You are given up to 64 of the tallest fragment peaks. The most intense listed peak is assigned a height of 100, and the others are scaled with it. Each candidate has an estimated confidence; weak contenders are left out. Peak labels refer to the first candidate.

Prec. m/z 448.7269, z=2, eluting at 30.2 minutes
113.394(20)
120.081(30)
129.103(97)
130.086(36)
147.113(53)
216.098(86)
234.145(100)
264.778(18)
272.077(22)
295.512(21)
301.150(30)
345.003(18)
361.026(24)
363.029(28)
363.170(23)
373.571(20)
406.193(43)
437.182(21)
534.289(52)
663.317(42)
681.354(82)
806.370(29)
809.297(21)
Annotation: y1 at 147.113; y2 at 234.145; y4 at 406.193; y5 at 534.289; y6 at 681.354; b2 at 216.098; b3 at 363.170; b6 at 663.317; y1-H2O at 129.103; y1-NH3 at 130.086; KGD internal at 301.150; immonium F at 120.081
Candidate: TNFKGDSK
Probability: 0.99
Modified residues: none
Monoisotopic mass: 895.4399 Da
Precursor mass error: -0.8 ppm
Explained intensity: 73%
Cleavages seen: 5 of 7
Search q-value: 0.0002
Measured neutral mass: 895.439 Da
Order not shown by the fragments: T1-N2, G5-D6

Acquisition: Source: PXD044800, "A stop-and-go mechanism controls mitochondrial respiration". The sample was taken from Saccharomyces cerevisiae. The sample: material: mitochondria. Proteolytic enzyme: trypsin. The instrument was Orbitrap Exploris 480.